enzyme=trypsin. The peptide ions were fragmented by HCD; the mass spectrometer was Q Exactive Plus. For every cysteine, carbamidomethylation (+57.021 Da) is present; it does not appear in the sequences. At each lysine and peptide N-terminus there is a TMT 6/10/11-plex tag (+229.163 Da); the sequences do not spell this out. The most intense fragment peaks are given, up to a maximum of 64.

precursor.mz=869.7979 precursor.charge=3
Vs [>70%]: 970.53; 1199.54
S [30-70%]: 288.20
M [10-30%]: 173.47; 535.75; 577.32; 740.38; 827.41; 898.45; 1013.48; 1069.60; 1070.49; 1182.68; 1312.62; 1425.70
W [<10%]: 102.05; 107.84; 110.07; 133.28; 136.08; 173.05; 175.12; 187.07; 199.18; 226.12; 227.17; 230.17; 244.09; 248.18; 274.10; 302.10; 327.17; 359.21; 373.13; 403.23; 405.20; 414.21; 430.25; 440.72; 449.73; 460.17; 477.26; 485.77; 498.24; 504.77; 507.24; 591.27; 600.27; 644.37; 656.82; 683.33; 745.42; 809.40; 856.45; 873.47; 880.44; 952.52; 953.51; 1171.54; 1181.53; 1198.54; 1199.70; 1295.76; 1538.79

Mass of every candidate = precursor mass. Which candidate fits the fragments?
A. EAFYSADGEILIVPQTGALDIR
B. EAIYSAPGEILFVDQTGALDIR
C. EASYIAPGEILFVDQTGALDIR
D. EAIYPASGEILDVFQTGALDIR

It is A, EAFYSADGEILIVPQTGALDIR.

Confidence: secure
Identified fragments:
imm(E) 102.05
imm(Y) 136.08
DG internal 173.05
y1 175.12
AD internal 187.07
IL-CO internal 199.18
PQ internal 226.12
IL internal 227.17
intact tag 230.17
ADG internal 244.09
SAD internal 274.10
y2 288.20
DGE internal 302.10
PQT internal 327.17
b1 359.21
ADGE internal 373.13
y3 403.23
b2 430.25
y9-NH3^2+ 477.26
y9^2+ 485.77
b3 577.32
y6 644.37
b4 740.38
y7 745.42
b5-H2O 809.40
b5 827.41
y8-NH3 856.45
y8 873.47
b6-H2O 880.44
b6 898.45
y9-H2O 952.52
y9-NH3 953.51
y9 970.53
b7 1013.48
y10 1069.60
b8 1070.49
a9 1171.54
b9-H2O 1181.53
y11 1182.68
b9 1199.54
y12 1295.76
b10 1312.62
b11 1425.70
b12 1538.79